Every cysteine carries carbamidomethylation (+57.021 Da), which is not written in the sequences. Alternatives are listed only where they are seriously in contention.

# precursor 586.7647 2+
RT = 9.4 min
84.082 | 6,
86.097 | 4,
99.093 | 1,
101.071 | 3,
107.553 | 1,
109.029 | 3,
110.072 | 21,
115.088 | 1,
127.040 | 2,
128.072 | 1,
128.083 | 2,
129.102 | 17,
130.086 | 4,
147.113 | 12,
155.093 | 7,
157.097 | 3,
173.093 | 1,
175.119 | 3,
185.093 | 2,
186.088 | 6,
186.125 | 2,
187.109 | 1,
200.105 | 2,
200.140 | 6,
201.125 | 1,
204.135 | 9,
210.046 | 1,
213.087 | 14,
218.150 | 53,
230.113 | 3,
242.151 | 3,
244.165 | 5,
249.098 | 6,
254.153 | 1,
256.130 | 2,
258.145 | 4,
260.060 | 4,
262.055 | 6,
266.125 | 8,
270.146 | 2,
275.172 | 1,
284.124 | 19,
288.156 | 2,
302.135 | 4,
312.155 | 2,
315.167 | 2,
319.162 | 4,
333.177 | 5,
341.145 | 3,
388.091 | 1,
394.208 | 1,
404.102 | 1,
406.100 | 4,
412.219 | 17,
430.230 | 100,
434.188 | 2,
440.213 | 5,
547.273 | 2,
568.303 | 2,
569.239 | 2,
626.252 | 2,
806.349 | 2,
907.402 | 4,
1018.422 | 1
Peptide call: HQTSGDLDDGK (confidence 99%)
Modified residues: none
Chemical formula: C46H73N15O21
Error: +3.7 ppm
Species: Caenorhabditis elegans
Neutral mass: 1171.515 Da
Residues whose order the peaks leave open: H1-Q2, S4-D6
Identified fragments: 84.082: imm K-NH3, 86.097: imm L/I, 101.071: imm Q, 110.072: imm H, 129.102: y1-H2O, 130.086: y1-NH3, 147.113: y1, 186.125: y2-H2O, 187.109: y2-NH3, 204.135: y2, 249.098: b2-NH3, 266.125: b2, 302.135: y3-NH3, 319.162: y3, 434.188: y4, 547.273: y5, 626.252: b6, 806.349: y8, 907.402: y9

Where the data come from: Organisms in this study: Caenorhabditis elegans and Homo sapiens. The peptides come from proteins digested with trypsin. These are HCD spectra acquired on Q Exactive HF.